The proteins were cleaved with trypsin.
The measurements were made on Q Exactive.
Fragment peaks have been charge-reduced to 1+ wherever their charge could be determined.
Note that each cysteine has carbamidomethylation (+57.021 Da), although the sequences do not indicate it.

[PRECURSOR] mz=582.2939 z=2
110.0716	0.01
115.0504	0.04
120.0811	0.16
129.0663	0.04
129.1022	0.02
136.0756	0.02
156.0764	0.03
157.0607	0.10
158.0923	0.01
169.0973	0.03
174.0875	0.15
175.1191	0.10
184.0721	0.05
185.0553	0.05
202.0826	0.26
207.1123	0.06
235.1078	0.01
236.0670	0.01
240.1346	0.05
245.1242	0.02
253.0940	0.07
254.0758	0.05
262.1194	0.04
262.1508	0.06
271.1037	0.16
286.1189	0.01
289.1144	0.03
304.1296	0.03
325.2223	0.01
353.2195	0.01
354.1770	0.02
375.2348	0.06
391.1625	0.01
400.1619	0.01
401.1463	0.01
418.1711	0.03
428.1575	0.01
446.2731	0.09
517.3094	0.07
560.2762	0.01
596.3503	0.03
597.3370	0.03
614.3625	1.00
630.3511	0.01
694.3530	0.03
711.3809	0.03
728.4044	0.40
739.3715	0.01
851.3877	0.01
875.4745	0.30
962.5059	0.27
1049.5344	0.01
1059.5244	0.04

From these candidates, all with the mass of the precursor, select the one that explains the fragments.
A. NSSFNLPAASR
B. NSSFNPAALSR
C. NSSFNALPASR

The answer is B, NSSFNPAALSR. Totals of matched b and y ions: 9 for A, 12 for B and 9 for C.

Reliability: almost certain
Annotation: y6 at 614.3625 | y7 at 728.4044 | y8 at 875.4745 | y9 at 962.5059 | b2 at 202.0826 | Imm-F at 120.0811 | b3-H2O at 271.1037 | a2 at 174.0875 | y1 at 175.1191 | y4 at 446.2731 | y5 at 517.3094 | int(SF-CO) at 207.1123 | y2 at 262.1508 | y3 at 375.2348 | b2-H2O at 184.0721 | b2-NH3 at 185.0553 | int(PAA) at 240.1346 | int(FN) at 262.1194 | b4-H2O at 418.1711 | y7-NH3 at 711.3809 | y6-H2O at 596.3503 | y6-NH3 at 597.3370 | b3 at 289.1144 | int(PA) at 169.0973 | y2-NH3 at 245.1242 | int(NPAA) at 354.1770 | int(PAAL) at 353.2195 | int(SF) at 235.1078 | y10 at 1049.5344 | y1-NH3 at 158.0923